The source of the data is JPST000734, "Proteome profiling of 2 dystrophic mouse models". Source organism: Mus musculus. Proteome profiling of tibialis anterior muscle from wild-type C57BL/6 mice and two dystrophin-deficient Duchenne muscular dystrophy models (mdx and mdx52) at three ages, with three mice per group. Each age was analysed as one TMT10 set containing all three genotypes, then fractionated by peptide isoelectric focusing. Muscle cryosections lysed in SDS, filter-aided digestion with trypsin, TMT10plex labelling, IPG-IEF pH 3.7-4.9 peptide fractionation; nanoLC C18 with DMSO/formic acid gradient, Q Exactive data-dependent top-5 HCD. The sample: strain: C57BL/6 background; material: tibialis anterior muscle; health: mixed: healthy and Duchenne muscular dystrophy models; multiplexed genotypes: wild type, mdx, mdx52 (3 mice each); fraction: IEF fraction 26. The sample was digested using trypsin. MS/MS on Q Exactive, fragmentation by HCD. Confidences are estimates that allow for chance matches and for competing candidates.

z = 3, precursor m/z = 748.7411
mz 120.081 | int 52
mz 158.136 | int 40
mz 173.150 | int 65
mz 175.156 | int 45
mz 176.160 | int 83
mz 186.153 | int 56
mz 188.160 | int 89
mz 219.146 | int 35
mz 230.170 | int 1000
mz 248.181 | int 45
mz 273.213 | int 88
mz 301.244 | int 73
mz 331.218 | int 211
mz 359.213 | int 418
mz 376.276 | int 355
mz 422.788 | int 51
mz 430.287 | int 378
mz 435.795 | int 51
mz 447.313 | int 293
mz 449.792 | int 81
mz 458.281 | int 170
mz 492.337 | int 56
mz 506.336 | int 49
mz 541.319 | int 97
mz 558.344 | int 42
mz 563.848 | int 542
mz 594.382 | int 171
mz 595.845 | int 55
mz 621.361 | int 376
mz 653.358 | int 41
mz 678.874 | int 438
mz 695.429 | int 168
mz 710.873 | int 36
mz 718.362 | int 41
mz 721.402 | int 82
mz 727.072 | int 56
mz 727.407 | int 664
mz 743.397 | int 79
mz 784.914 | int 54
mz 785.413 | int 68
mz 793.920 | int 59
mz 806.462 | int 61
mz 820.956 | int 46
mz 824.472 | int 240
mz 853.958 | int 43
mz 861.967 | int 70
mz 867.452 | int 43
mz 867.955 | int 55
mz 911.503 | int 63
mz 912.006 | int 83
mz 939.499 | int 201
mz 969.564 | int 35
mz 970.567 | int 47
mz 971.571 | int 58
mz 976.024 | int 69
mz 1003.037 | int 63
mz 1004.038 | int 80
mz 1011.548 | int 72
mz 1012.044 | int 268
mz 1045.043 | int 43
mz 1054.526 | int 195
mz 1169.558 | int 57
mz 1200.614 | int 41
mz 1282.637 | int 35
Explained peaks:
230.17: whole tag
727.41: parent-CH4SO^3
359.21: b1
430.29: a2
376.28: y1
447.31: y2
824.47: y5
331.22: a1
939.50: y6
1054.53: y7
594.38: y3
458.28: b2
695.43: y4
541.32: b3-CH4SO
806.46: y5-H2O
1169.56: y8
595.85: b6^2
120.08: imm. F
653.36: b7^2
710.87: b8^2
1282.64: y9
Putative peptide: [TMT6plex]-EVM[Oxidation]K[TMT6plex]LDDDETFAK[TMT6plex]
How sure: near certain, 99%
Also possible: none
Chemical formula: C90[13C]12H165N18[15N]3O32S | Monoisotopic mass: 2243.1964 Da | Matched intensity: 56% | Cleavages seen: 11 of 12 | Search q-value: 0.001 | Protein: Supervillin (Svil, Q8K4L3) | Location: 1254-1266 | Measured neutral mass: 2243.201 Da | Residues the ladder does not order: M3-K4